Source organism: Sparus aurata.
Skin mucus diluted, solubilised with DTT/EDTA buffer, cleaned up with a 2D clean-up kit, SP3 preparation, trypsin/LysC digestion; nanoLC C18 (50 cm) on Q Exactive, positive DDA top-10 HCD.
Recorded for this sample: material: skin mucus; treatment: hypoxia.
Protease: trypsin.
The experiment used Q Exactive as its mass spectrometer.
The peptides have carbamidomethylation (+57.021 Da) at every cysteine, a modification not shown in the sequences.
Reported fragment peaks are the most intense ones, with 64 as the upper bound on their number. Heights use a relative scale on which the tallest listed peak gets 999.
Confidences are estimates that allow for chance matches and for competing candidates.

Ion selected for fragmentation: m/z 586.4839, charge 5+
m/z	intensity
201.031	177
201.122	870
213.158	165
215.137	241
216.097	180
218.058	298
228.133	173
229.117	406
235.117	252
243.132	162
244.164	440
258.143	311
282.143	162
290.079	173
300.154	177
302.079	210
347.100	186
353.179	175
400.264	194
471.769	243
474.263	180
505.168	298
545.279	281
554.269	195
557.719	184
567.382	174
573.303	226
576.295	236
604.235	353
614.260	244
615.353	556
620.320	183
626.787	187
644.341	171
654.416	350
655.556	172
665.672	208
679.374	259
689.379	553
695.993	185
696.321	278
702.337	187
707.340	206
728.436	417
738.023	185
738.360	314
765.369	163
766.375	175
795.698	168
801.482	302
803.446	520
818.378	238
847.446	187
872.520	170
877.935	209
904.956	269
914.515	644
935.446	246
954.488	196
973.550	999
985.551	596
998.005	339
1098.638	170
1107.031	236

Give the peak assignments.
{"400.264": "y3", "615.353": "y5", "728.436": "y6", "914.515": "y7", "985.551": "y8", "1098.638": "y9", "847.446": "y14++", "904.956": "y15++", "954.488": "y16++", "998.005": "y17++", "665.672": "y17+++", "738.023": "y19+++", "216.097": "b3", "505.168": "b5", "604.235": "b6", "347.100": "GCE internal", "738.360": "y19+++ iso1"}

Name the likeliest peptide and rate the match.
SAGCEVIGCSVDSHFSHLAWINTPRK (prob. 99%)

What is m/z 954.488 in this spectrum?
The peak at m/z 954.488 is the ion y16++, which here means the last 16 residues (VDSHFSHLAWINTPRK), charge 2+.

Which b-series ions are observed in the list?
b3, b5 and b6.

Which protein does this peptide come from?
Peroxiredoxin-1 (prdx2, A0A671XQC7), residues 67 to 92.

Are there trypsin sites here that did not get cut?
1, located after R25.